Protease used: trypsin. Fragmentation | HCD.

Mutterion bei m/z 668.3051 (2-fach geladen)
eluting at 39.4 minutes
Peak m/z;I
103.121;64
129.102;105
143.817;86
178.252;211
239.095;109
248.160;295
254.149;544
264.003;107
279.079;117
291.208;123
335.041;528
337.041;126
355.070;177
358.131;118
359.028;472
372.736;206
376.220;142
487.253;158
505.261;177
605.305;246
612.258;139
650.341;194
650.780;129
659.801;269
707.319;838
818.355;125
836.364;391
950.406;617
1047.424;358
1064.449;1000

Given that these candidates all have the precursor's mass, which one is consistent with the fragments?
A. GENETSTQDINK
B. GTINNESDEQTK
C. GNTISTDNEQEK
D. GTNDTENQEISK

Best fit: B
Ion matches (b and y): 0 for A, 7 for B, 1 for C and 0 for D.

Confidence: high
Marked peaks: 129.102 y1-H2O, 248.160 y2, 254.149 b3-H2O, 376.220 y3, 487.253 y4-H2O, 505.261 y4, 612.258 b6-NH3, 707.319 y6, 818.355 y7-H2O, 836.364 y7, 950.406 y8, 1047.424 y9-NH3, 1064.449 y9